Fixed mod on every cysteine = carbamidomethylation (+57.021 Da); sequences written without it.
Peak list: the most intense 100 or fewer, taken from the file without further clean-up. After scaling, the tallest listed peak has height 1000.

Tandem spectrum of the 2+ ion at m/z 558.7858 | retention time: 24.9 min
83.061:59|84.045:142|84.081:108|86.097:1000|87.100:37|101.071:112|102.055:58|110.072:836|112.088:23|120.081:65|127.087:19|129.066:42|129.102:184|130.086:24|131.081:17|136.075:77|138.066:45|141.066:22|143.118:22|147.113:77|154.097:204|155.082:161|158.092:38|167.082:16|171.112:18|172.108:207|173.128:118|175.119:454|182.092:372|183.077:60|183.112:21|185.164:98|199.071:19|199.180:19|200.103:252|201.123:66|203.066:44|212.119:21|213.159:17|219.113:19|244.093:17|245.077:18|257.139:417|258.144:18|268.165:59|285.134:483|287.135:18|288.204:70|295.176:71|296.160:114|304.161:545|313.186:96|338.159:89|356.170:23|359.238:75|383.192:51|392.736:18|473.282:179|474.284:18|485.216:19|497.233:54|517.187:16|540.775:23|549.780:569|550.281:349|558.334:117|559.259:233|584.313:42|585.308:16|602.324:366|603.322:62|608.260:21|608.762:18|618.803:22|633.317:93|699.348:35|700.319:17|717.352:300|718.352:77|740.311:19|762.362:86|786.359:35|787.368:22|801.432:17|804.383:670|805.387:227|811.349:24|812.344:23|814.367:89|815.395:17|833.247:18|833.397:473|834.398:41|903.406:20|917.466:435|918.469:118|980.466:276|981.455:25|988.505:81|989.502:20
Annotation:
y1: 175.119
y2: 288.204
y3: 359.238
y4: 473.282
y5: 602.324
y6: 717.352
y7: 804.383
y8: 917.466
y9: 988.505
b2: 200.103
b3: 313.186
y1-NH3: 158.092
y5-H2O: 584.313
y6-NH3: 700.319
b2-H2O: 182.092
b2-NH3: 183.077
b3-H2O: 295.176
b3-NH3: 296.160
b4-NH3: 383.192
b5-H2O: 497.233
b8-H2O: 811.349
a1: 101.071
a2: 172.108
p-H2O²⁺: 549.780
internal LS-CO: 173.128
internal LS-H2O: 183.112
internal LS: 201.123
internal SD: 203.066
internal EN: 244.093
internal DE: 245.077
E-H2O immonium: 84.045
L/I immonium: 86.097
E immonium: 102.055
R-NH3 immonium: 112.088
L/I immonium 13C: 87.100
y4 13C: 474.284
p-H2O²⁺ 13C: 550.281
y5 13C: 603.322
y6 13C: 718.352
y7 13C: 805.387
y8 13C: 918.469
y9 13C: 989.502
Top candidate: QALSDENAIR
Probability: 99%
PTMs: none; Theoretical neutral mass: 1115.5571 Da; Precursor error: -0.0 ppm; Intensity explained: 56%; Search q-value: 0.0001; Source protein: N-acetylgalactosaminide beta-1,3-galactosyltransferase (TGGT1_239752, S7URT9); Taxon: Toxoplasma gondii; Stretches of unproven order: none
Probable second peptide in the scan: HFAETLDER [z=2] - b2 285.134, y2 304.161, b3 356.170, b4 485.216, y5 633.317, b6 699.348, y6 762.362, b7 814.367, y7 833.397, y8 980.466

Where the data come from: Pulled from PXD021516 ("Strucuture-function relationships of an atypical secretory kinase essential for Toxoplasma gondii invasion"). The biological source of the sample is Toxoplasma gondii GT1. Proteolysis: trypsin. The mass spectrometer used for acquisition was Q Exactive Plus.